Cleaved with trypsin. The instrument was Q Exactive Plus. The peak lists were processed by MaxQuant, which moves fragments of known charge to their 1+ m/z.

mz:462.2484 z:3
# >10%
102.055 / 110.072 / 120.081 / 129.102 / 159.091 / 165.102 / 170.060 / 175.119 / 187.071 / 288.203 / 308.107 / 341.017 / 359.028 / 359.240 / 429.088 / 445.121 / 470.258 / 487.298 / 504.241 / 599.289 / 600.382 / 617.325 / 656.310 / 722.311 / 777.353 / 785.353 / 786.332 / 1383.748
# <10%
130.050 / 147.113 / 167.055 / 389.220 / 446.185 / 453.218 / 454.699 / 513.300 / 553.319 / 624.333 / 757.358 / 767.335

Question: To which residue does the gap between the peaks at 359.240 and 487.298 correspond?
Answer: The peaks are 128.058 apart, matching glutamine (Q) with residue mass 128.059.

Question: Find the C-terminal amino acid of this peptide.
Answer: Arginine, R.

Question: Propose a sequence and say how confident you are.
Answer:
- QRGGAEGELQALR: 0.99

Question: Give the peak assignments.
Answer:
- 102.055: imm(E)
- 175.119: y1
- 288.203: y2
- 359.240: y3
- 453.218: b5-NH3
- 487.298: y4
- 599.289: b6
- 600.382: y5
- 656.310: b7
- 757.358: a8
- 767.335: b8-H2O
- 785.353: b8

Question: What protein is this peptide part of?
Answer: Plectin (PLEC, Q15149), residues 1604 to 1616.

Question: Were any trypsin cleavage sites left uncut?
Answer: The chain stayed uncut after R2, which makes 1.

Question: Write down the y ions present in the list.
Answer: y1, y2, y3, y4 and y5.